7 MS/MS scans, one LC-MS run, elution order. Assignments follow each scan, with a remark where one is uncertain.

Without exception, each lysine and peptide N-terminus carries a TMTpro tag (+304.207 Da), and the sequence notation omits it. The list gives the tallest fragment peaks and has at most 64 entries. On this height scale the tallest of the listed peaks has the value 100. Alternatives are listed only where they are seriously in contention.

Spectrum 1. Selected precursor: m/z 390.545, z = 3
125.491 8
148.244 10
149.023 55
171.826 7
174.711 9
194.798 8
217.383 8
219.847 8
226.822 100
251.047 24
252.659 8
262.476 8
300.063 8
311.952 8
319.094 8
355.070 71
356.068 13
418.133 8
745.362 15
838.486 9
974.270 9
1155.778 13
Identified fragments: nothing assigned
Sequences that fit: no peptide assigned

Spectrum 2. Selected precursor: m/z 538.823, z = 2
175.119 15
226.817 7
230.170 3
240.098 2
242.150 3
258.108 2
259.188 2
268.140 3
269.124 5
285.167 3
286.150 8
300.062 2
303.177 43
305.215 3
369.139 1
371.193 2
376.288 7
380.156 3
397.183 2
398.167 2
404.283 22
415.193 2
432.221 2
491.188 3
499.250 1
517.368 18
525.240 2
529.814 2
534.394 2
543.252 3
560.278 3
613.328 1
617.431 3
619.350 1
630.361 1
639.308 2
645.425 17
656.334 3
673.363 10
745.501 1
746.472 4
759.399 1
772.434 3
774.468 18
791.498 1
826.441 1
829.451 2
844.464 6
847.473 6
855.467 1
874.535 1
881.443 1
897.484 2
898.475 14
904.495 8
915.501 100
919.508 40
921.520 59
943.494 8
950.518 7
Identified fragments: 175.12 y_1, 303.18 y_3, 432.22 y_4, 560.28 y_5, 673.36 y_6, 404.28 b_1, 517.37 b_2, 645.43 b_3, 774.47 b_4, 285.17 y_3-H2O, 286.15 y_3-NH3, 415.19 y_4-NH3, 543.25 y_5-NH3, 656.33 y_6-NH3, 376.29 a_1, 617.43 a_3, 746.47 a_4, 529.81 precursor-H2O²⁺, 240.10 internal EGA-H2O, 258.11 internal EGA, 371.19 internal LQE, 305.22 tag ion
Sequences that fit:
1. VLQEGAR, about even, 40%

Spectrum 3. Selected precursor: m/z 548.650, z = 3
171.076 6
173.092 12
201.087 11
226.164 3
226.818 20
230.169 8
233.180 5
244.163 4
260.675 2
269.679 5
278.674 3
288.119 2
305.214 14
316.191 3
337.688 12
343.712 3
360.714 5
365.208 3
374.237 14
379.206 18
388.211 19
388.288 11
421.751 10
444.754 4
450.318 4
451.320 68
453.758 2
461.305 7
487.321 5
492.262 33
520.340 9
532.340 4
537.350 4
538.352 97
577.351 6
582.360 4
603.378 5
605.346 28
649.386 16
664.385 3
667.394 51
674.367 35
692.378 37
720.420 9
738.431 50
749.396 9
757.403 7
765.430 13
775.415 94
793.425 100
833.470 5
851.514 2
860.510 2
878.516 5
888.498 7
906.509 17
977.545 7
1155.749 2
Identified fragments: nothing assigned
Sequences that fit: none found

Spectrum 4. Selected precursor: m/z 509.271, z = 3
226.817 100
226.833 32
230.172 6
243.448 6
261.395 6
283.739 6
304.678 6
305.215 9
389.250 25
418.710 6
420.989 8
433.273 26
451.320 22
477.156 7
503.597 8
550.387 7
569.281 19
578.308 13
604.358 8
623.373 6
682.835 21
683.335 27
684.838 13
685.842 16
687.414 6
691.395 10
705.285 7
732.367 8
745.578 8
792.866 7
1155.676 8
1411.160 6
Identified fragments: nothing assigned
Sequences that fit: no confident match

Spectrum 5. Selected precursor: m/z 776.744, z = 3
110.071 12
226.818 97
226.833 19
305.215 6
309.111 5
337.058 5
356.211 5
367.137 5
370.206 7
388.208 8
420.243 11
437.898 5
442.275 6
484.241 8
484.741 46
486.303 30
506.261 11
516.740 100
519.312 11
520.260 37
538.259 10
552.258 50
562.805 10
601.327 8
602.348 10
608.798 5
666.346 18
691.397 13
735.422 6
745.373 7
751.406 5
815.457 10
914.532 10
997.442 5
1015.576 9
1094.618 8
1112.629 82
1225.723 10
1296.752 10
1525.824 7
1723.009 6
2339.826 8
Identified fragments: 486.30 y_4, 601.33 y_5, 815.46 y_7, 914.53 y_8, 1015.58 y_9, 1112.63 y_10, 1225.72 y_11, 1296.75 y_12, 1525.82 y_15, 420.24 b_1, 519.31 b_2, 666.35 b_3, 516.74 b_7²⁺, 552.26 b_8²⁺, 608.80 b_9²⁺, 1094.62 y_10-H2O, 602.35 b_3-CH4SO, 367.14 internal HGGD, 110.07 imm(H), 305.22 tag ion
Sequences that fit:
1. DVM[Oxidation]HGGDALPTVTLDTPIR, almost certain, 99%
Mods: oxidation on M3 | Organism: Bdellovibrio bacteriovorus

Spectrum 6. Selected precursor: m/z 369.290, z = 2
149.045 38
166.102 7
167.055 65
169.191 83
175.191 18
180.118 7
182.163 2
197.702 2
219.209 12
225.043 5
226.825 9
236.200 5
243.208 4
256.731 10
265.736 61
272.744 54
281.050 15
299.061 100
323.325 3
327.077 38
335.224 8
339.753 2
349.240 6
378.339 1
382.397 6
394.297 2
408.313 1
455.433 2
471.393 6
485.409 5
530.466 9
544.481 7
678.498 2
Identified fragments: nothing assigned
Sequences that fit: none found

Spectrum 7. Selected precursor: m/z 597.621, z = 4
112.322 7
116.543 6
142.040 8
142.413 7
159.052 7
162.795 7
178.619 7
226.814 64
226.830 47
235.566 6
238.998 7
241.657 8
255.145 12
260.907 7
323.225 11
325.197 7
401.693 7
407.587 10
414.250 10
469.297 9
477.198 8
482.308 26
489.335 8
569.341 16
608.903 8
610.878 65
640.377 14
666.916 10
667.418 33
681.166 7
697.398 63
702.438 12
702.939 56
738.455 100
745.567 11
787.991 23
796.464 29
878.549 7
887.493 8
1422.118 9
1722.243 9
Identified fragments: nothing assigned
Sequences that fit: no reliable match

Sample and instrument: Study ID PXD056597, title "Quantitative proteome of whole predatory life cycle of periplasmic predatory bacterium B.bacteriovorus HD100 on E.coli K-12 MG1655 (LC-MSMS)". Sampled organism(s): Bdellovibrio bacteriovorus HD100. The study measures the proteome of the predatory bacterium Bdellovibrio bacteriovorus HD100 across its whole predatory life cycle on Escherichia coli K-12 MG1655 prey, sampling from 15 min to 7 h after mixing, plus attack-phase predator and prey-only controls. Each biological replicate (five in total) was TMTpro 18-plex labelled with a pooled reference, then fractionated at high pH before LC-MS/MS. The sample: strain: HD100 and K-12 MG1655; material: cell pellet; genotype: wild type; medium: Ca/HEPES buffer. Protease for the digest: trypsin. What were the spectra measured on? Orbitrap Fusion Lumos.